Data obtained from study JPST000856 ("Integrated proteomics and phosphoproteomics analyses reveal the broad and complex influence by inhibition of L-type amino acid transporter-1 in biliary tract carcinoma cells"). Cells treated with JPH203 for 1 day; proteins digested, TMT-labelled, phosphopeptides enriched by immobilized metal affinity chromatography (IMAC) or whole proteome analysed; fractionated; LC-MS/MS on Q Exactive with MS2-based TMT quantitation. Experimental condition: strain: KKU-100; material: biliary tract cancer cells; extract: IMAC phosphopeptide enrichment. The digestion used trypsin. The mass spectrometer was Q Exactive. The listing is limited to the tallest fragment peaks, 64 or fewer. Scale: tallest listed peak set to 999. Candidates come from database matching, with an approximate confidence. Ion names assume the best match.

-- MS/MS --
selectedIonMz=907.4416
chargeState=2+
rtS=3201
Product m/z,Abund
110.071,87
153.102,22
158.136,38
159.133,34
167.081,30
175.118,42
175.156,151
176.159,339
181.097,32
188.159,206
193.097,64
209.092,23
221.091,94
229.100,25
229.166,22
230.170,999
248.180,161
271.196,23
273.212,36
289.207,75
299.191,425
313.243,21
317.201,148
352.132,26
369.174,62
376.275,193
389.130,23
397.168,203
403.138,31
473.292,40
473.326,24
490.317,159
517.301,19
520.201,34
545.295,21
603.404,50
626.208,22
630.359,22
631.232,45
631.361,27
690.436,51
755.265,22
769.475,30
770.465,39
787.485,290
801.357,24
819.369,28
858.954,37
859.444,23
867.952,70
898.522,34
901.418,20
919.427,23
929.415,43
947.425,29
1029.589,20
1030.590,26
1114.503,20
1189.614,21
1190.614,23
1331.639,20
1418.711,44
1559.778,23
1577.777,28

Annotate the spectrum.
y1 at 376.275; y2 at 490.317; y3 at 603.404; y4 at 690.436; y5 at 787.485; y7 at 1029.589; y8 at 1189.614; b1 at 397.168; y2-NH3 at 473.292; y5-H2O at 769.475; y5-NH3 at 770.465; y6-NH3 at 898.522; b5-H3PO4 at 801.357; b6-H3PO4 at 929.415; a1 at 369.174; PMC(+57.02) internal at 389.130; C(+57.02)NQ internal at 403.138; PMC(+57.02)NQ internal at 631.232; cleaved tag at 230.170; y7 isotope at 1030.590; y8 isotope at 1190.614

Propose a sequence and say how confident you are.
(+229.16)-S(+79.97)PMC(+57.02)NQPSINK(+229.16), probability 0.99

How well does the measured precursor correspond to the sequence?
The computed m/z is 907.4407; the error is therefore +0.9 ppm.

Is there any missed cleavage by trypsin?
Missed cleavages: none.

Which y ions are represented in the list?
y1, y2, y3, y4, y5, y7 and y8.

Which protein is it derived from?
3',5'-cyclic-AMP phosphodiesterase 4D (PDE4D, Q08499), residues 255 to 265.